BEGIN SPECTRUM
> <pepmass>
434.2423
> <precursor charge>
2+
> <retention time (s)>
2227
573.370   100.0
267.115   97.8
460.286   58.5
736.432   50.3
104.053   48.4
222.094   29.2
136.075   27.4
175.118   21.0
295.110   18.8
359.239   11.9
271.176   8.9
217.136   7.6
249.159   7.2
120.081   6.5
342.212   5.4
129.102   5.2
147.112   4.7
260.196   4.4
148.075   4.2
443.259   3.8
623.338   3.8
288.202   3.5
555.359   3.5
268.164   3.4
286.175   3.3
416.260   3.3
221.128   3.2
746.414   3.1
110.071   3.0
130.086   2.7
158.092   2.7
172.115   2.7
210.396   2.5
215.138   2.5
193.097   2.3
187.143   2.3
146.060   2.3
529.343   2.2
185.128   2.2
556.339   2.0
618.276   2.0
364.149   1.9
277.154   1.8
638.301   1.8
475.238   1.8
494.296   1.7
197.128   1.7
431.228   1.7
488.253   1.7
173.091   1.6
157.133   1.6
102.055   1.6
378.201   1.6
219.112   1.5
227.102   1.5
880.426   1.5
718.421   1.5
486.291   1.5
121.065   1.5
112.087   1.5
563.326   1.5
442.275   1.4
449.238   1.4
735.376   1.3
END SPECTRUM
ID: MYITAIR
Match confidence: 99%
Elemental formula: C39H66N10O10S
Bond coverage: 6 of 6
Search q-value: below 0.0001
Protein: Uncharacterized protein LOC116296688 (LOC116296688, A0A6P8HZ90)
Order not fixed by the main ion series: none
Peak annotations:
y1: 175.118
y2: 288.202
y3: 359.239
y4: 460.286
y5: 573.370
y6: 736.432
b2: 295.110
y1-NH3: 158.092
y2-NH3: 271.176
y3-NH3: 342.212
y4-H2O: 442.275
y4-NH3: 443.259
y5-H2O: 555.359
y5-NH3: 556.339
y6-H2O: 718.421
a2: 267.115
internal AI-CO: 157.133
internal TA: 173.091
internal AI: 185.128
internal IT-CO: 187.143
internal IT-H2O: 197.128
internal IT: 215.138
internal YI-CO: 249.159
internal ITA-H2O: 268.164
internal YI: 277.154
internal ITA: 286.175
internal YIT: 378.201
internal YITA: 449.238
imm(M): 104.053
imm(R-NH3): 112.087
imm(Y): 136.075

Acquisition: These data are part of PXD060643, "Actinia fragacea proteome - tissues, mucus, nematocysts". The sample is from Actinia fragacea. Recorded for this sample: material: nematocysts; extract: SDT buffer protein extract, trypsin digest. Digestion protease: trypsin. Instrument for these spectra: Q Exactive HF.